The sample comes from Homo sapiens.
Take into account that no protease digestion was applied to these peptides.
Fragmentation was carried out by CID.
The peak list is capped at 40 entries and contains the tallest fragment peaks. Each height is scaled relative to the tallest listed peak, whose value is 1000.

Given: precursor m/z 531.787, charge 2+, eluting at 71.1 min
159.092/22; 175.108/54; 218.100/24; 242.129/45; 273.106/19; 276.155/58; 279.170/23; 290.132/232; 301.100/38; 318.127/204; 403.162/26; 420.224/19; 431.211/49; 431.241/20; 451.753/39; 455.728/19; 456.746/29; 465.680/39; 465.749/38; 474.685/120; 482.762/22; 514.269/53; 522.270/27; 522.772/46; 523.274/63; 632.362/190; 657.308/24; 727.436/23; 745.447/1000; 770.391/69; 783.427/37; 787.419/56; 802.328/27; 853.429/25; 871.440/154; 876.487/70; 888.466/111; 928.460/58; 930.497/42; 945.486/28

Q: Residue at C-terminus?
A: V, valine.

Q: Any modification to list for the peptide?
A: The answer is no.

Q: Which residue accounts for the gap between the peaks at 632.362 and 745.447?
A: Spacing 113.085 -> leucine or isoleucine (L/I), residue mass 113.084.

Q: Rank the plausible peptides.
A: WMLDKLTGV (confidence 0.99)

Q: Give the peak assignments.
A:
mz,ion
159.092,W immonium
175.108,y2
276.155,y3
290.132,a2
318.127,b2
431.211,b3
523.274,precursor-NH3^2
632.362,y6
657.308,b5-NH3
727.436,y7-H2O
745.447,y7
770.391,b6-NH3
787.419,b6
871.440,b7-NH3
876.487,y8
888.466,b7
928.460,b8-NH3
945.486,b8

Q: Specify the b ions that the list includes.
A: b2, b3, b6, b7 and b8.

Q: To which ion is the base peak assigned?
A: For m/z 745.447, the assignment is y7: the last 7 residues (LDKLTGV), charge 1+.